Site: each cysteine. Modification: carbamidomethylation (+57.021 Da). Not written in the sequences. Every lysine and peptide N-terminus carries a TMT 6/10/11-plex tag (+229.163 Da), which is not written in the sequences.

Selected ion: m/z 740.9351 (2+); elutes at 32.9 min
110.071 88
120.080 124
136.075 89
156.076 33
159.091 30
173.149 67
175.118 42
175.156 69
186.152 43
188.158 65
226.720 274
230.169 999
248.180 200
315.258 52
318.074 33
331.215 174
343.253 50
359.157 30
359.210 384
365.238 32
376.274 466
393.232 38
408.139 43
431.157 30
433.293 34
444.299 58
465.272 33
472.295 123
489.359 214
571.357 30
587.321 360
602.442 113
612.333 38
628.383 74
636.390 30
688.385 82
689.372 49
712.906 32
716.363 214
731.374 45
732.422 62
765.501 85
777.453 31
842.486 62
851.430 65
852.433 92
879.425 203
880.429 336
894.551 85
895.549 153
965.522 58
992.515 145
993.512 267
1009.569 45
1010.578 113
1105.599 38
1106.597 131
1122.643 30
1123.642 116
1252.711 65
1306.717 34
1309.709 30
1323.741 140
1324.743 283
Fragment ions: y1 +K 376.27 | y2 +L 489.36 | y3 +L 602.44 | y4 +Y 765.50 | y5 +E 894.55 | y6 +D 1009.57 | y7 +I 1122.64 | b1 +E 359.21 | b2 +I 472.30 | b3 +D 587.32 | b4 +E 716.36 | b5 +Y 879.43 | b6 +L 992.52 | b7 +L 1105.60 | a1 331.22 | a2 444.30 | a5 851.43 | p-NH3 2+ 732.42 | internal DEY 408.14 | Imm-Y 136.08 | intact tag 230.17
Interpretation: EIDEYLLK
Confidence in the match: 99%
Other contenders: none close
Monoisotopic mass: 1479.8590 Da
Mass error: -2.3 ppm
Intensity explained: 52%
Backbone bonds with an ion: 7 of 7
Residues whose order the peaks leave open: none

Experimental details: Origin (species): Arabidopsis thaliana. Recorded for this sample: material: whole seedlings. The peptides result from digestion with trypsin. MS/MS on Q Exactive, fragmentation by HCD.